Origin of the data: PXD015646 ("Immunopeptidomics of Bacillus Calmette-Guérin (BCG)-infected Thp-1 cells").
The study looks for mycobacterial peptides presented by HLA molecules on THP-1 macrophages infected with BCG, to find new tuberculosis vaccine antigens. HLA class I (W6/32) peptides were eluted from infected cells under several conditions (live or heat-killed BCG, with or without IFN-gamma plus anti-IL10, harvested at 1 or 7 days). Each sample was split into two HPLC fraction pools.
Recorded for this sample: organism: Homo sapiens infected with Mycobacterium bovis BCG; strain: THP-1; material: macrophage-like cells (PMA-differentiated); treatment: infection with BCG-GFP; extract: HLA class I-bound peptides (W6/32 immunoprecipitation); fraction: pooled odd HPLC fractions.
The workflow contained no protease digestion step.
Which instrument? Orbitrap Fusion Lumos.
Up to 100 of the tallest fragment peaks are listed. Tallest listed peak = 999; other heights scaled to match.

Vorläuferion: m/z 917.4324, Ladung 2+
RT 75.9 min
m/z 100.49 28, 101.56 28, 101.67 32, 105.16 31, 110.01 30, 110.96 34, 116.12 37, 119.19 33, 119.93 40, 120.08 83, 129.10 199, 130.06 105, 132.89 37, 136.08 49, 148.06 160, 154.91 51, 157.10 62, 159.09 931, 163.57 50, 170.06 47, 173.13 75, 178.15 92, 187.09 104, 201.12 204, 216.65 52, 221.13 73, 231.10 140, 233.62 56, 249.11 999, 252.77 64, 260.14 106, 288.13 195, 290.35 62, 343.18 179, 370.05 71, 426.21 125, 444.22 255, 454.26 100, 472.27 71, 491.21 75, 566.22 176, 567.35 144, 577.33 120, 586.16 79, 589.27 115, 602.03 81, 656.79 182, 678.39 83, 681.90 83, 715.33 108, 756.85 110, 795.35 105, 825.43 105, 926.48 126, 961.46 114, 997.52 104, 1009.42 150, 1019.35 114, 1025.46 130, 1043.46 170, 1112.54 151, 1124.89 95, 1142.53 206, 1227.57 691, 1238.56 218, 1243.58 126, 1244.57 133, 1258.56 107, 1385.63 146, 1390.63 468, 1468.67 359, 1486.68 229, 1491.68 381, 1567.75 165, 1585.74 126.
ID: GVWTYDDATKTFTVTE - 0.99
Elemental formula: C83H120N18O29 | Calculated monoisotopic mass: 1832.8469 Da | Precursor error: +1.8 ppm | Matched intensity: 67% | Backbone bonds with an ion: 13 of 15 | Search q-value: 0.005 | Source protein: Immunoglobulin G-binding protein G (spg, P06654) | Position in protein: 337-352 | Measured neutral mass: 1832.850 Da
Ions assigned:
y2: 249.11
immonium W: 159.09
y11: 1227.57
y12: 1390.63
y13: 1491.68
b13-18: 1468.67
b4: 444.22
b13: 1486.68
b11: 1238.56
internal TV: 201.12
a2: 129.10
internal WT: 288.13
b3: 343.18
internal WTYD: 566.22
b14-18: 1567.75
y1: 148.06
y10: 1112.54
b9: 1009.42
b12: 1385.63
y2-18: 231.10
y8: 926.48
b14: 1585.74
b4-18: 426.21
b5-18: 589.27
internal WT-28: 260.14
y7: 825.43
y9: 997.52
immonium F: 120.08
internal TV-28: 173.13
b2: 157.10
immonium Y: 136.08